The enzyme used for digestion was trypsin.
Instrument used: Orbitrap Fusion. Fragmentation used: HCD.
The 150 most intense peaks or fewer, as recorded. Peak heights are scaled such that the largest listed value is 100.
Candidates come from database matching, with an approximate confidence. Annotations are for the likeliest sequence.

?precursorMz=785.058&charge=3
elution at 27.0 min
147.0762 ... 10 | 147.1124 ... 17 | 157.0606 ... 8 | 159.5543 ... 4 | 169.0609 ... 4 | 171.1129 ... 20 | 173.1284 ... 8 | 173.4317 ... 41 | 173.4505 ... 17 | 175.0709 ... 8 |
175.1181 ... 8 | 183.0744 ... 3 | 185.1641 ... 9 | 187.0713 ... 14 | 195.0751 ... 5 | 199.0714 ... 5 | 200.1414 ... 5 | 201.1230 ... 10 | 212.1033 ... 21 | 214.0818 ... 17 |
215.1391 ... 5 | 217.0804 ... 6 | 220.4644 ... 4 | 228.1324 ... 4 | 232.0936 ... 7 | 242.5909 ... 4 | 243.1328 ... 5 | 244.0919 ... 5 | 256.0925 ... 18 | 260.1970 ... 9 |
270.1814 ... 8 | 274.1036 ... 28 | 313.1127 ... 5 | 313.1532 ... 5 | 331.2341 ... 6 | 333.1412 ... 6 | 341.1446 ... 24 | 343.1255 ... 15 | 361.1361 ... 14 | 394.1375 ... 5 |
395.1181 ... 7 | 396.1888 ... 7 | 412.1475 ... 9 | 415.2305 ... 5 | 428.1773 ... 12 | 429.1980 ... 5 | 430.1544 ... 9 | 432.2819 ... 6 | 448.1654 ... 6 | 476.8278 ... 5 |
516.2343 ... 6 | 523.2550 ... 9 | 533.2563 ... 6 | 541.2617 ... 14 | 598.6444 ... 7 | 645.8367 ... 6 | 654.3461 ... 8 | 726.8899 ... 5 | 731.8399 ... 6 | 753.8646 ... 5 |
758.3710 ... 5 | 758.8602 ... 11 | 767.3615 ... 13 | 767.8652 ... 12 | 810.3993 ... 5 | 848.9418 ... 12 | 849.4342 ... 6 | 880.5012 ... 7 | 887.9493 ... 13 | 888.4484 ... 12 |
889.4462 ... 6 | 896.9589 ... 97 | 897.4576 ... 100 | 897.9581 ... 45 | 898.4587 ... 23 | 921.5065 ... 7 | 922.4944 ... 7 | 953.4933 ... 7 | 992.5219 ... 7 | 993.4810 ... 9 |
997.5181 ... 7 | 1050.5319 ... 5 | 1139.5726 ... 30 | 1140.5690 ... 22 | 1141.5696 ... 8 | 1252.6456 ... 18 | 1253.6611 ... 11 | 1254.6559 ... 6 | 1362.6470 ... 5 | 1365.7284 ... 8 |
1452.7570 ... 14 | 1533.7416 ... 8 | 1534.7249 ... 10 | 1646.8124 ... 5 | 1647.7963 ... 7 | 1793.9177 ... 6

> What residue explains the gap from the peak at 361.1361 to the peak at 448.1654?
Taking the difference yields 87.0293, in agreement with serine (S), residue mass 87.0320.

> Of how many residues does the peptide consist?
It contains 22 residues.

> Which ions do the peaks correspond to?
147.1124 → y1 +K
260.1970 → y2 +I
331.2341 → y3 +A
432.2819 → y4 +T
880.5012 → y7 +RYE
1139.5726 → y10 +GSD
1252.6456 → y11 +I
1365.7284 → y12 +L
1452.7570 → y13 +S
726.8899 → y13^2
896.9589 → y16^2 +PNE
953.4933 → y17^2 +I
175.0709 → b2 +SS
232.0936 → b3 +G
361.1361 → b4 +E
448.1654 → b5 +S
533.2563 → y9-NH3^2
887.9493 → y16-H2O^2
157.0606 → b2-H2O
214.0818 → b3-H2O
343.1255 → b4-H2O
430.1544 → b5-H2O
147.0762 → a2
333.1412 → a4
256.0925 → int SGE-H2O
274.1036 → int SGE
341.1446 → int PNE
428.1773 → int PNES
541.2617 → int PNESL
654.3461 → int PNESLI
888.4484 → y16-H2O^2+i
897.4576 → y16^2+i
897.9581 → y16^2+2i
898.4587 → y16^2+3i
1140.5690 → y10+i
1141.5696 → y10+2i

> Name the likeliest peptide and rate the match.
SSGESIPNESLIGSDRYETAIK (0.99)